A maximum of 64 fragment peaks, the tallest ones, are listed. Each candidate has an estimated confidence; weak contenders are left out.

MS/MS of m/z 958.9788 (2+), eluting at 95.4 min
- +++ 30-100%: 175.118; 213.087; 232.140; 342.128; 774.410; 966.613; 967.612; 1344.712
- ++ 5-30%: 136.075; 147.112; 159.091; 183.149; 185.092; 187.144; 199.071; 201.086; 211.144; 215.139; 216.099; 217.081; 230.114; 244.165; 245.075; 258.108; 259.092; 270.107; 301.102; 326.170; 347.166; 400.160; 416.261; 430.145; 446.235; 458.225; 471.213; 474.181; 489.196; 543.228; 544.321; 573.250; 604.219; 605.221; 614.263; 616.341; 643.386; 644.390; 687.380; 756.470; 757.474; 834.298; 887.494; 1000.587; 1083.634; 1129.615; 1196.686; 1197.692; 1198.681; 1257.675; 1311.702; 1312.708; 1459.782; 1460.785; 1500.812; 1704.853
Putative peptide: DTAEGVSQELISAGLVDGR
Assignment confidence: 0.99
Runners-up: n/a
Matched intensity: 41%
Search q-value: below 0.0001
Organism: Homo sapiens
Observed mass: 1915.943 Da
Residues the ladder does not order: D1-T2, A3-E4, G14-L15
Explained peaks:
175.118	y1
199.071	b2-H2O
216.099	SAG internal
217.081	b2
232.140	y2
258.108	AEG internal
270.107	b3-H2O
347.166	y3
446.235	y4
458.225	SQEL internal
474.181	b5
573.250	b6
616.341	y6
687.380	y7
774.410	y8
887.494	y9
1000.587	y10
1129.615	y11
1257.675	y12
1344.712	y13
1500.812	y15

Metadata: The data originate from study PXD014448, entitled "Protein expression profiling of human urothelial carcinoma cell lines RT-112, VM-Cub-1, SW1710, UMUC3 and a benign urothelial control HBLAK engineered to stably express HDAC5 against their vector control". The biological material was derived from Homo sapiens. The sample: strain: UM-UC-3; material: cultured cells; genotype: HDAC5 overexpression (lentiviral); health: urothelial carcinoma; medium: DMEM GlutaMAX with 10% fetal calf serum. Peptides were generated by digestion with trypsin. Instrument: Q Exactive; fragmentation: HCD.